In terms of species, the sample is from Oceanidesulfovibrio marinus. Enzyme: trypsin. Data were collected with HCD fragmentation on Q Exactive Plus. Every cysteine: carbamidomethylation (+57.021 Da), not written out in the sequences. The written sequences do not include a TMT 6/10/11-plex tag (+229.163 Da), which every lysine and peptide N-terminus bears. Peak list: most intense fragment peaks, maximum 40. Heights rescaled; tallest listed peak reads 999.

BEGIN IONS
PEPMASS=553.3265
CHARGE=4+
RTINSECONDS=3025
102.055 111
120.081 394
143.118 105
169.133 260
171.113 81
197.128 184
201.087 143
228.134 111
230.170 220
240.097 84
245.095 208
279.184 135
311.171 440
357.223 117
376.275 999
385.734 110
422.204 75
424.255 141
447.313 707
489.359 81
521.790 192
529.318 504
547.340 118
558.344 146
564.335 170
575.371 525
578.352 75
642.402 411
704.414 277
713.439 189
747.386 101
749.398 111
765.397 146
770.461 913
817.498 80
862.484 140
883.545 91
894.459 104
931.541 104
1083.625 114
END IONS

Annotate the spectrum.
376.275 = y1 +K, 447.313 = y2 +A, 575.371 = y3 +Q, 704.414 = y4 +E, 817.498 = y5 +L, 931.541 = y6 +N, 564.335 = y8^2+ +PV, 529.318 = b3 +AID, 642.402 = b4 +I, 713.439 = b5 +A, 770.461 = b6 +G, 883.545 = b7 +I, 1083.625 = b9 +AE, 558.344 = y3-NH3, 143.118 = int. GI-CO, 169.133 = int. PV-CO, 171.113 = int. GI, 197.128 = int. PV, 201.087 = int. AE, 228.134 = int. NL, 311.171 = int. PVN, 424.255 = int. PVNL, 102.055 = imm. E, 230.170 = tag ion

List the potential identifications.
AIDIAGIAEPVNLEQAK
Assignment confidence: 99%

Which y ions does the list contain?
y1, y2, y3, y4, y5, y6 and y8.

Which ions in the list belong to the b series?
b3, b4, b5, b6, b7 and b9.

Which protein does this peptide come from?
MmgE/PrpD family protein (DQK91_02570, A0A6P1ZNL8), residues 308 to 324.